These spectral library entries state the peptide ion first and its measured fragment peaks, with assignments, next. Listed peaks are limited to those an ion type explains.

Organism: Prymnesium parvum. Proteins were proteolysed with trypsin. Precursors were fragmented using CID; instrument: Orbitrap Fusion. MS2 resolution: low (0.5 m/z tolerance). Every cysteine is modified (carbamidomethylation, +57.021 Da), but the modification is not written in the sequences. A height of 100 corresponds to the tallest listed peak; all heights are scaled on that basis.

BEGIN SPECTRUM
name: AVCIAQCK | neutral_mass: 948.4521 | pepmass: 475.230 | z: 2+
Ion m/z | intensity | Ion
143.15 | 9 | a2
147.17 | 5 | y1
171.09 | 21 | b2
307.11 | 10 | y2
331.20 | 42 | b3
390.17 | 100 | y6++
416.23 | 5 | a4
435.24 | 22 | y3
439.72 | 4 | y7++
444.25 | 19 | b4
465.77 | 44 | parent-H2O++
506.21 | 44 | y4
515.26 | 16 | b5
619.34 | 47 | y5
643.24 | 9 | b6
779.43 | 79 | y6
803.37 | 5 | b7
END SPECTRUM
Confidence: confident, 99%

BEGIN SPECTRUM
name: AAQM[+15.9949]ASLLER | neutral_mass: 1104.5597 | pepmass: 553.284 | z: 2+
Ion m/z | intensity | Ion
175.15 | 17 | y1
271.13 | 8 | b3
304.28 | 13 | y2
418.24 | 11 | b4
482.23 | 56 | y8++
489.30 | 18 | b5
490.21 | 7 | b5 isotope
530.28 | 10 | y4
544.29 | 100 | parent-H2O++
617.44 | 31 | y5
688.43 | 26 | y6
802.56 | 7 | b8
818.43 | 8 | y7-NH3
835.48 | 18 | y7
931.37 | 11 | b9
END SPECTRUM
Confidence: confident, 99%

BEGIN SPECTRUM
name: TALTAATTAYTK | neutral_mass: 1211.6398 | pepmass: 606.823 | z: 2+
Ion m/z | intensity | Ion
173.18 | 4 | b2
248.16 | 8 | y2
286.14 | 15 | b3
359.17 | 3 | a4
369.25 | 8 | b4-H2O
387.24 | 16 | b4
411.24 | 20 | y3
440.26 | 20 | b5-H2O
458.28 | 18 | b5
482.33 | 15 | y4
511.25 | 8 | b6-H2O
529.33 | 14 | b6
583.35 | 12 | y5
598.32 | 100 | parent-H2O++
613.31 | 4 | b7-NH3
630.33 | 5 | b7
684.40 | 19 | y6
713.46 | 5 | b8-H2O
714.37 | 5 | b8-NH3
731.41 | 3 | b8
755.44 | 30 | y7
784.42 | 5 | b9-H2O
802.48 | 4 | b9
826.54 | 17 | y8
927.51 | 18 | y9
948.47 | 3 | b10-NH3
1040.56 | 4 | y10
END SPECTRUM
Confidence: confident, 99%

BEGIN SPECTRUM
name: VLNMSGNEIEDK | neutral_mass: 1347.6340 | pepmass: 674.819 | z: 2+
Ion m/z | intensity | Ion
213.13 | 28 | b2
262.21 | 22 | y2
327.22 | 65 | b3
373.20 | 26 | y3-H2O
391.23 | 41 | y3
430.21 | 20 | a4
458.24 | 26 | b4
459.24 | 9 | b4 isotope
504.27 | 27 | y4
527.21 | 8 | b5-H2O
528.26 | 20 | b5-NH3
545.35 | 19 | b5
568.76 | 19 | y10++
633.40 | 8 | y5
666.27 | 59 | parent-H2O++
666.77 | 90 | parent-NH3++
747.35 | 19 | y6
804.40 | 68 | y7
891.41 | 100 | y8
941.48 | 7 | b9-NH3
1022.51 | 33 | y9
1136.53 | 36 | y10
END SPECTRUM
Confidence: confident, 99%